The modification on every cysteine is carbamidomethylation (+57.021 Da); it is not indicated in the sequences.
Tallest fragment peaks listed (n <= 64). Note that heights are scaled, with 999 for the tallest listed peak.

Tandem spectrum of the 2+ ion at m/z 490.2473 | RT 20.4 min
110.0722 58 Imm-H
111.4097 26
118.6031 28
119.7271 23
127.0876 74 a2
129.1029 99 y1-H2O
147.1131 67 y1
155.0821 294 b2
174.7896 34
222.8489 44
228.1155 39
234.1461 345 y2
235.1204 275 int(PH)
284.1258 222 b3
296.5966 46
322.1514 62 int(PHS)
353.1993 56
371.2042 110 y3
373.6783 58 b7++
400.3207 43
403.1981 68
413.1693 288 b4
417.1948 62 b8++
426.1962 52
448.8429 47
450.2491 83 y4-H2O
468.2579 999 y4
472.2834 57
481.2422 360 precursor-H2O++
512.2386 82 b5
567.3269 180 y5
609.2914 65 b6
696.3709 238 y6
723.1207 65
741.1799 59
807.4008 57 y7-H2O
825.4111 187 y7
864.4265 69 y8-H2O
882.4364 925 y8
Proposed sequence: PGEEVPHSK
Confidence: firm, 99%
Modified residues: none | Chemical formula: C42H66N12O15 | Error: +3.0 ppm | Explained intensity: 88% | Organism: Homo sapiens | Residues the ladder does not order: none

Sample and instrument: Origin (species): Homo sapiens. Fragmentation = HCD.